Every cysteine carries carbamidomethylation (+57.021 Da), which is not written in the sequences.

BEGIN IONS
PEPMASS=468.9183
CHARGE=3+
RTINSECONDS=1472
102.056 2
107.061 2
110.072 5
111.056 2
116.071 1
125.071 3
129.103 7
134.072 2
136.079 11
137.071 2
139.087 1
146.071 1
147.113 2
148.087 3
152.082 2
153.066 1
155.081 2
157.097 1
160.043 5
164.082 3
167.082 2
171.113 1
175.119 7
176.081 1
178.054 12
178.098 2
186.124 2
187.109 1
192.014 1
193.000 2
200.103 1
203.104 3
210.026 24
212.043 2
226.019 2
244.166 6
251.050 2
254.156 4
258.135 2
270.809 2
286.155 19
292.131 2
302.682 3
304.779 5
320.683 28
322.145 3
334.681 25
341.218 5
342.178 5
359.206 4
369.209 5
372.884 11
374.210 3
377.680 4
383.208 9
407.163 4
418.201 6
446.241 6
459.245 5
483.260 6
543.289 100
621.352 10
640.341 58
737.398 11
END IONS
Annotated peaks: 175.119 y1+ +R, 359.206 y3+ +PS, 446.241 y4+ +S, 543.289 y5+ +P, 640.341 y6+ +P, 737.398 y7+ +P, 171.113 b2+ +VA, 286.155 b5++ +M(ox)RP, 334.681 b6++ +P, 383.208 b7++ +P, 342.178 y3-NH3+
Best match: VAM(ox)RPPPPPSPSR
How sure: 0.98
Modifications: oxidation on M3
Mass error: -0.9 ppm
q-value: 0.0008
Source protein: Uncharacterized protein (CHLRE_07g324750v5, A0A2K3DJB0)
Position in protein: 153-165
Taxon: Chlamydomonas reinhardtii
Neutral mass: 1403.733 Da
Specificity: one end was not made by the enzyme

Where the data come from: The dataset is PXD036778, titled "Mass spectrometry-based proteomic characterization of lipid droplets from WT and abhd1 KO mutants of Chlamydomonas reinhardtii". Taxon: Chlamydomonas reinhardtii. Conditions of this sample: material: isolated lipid droplets; treatment: nitrogen starvation; genotype: abhd1-2 knockout. The digesting enzyme was trypsin. The mass spectrometer was Q Exactive HF.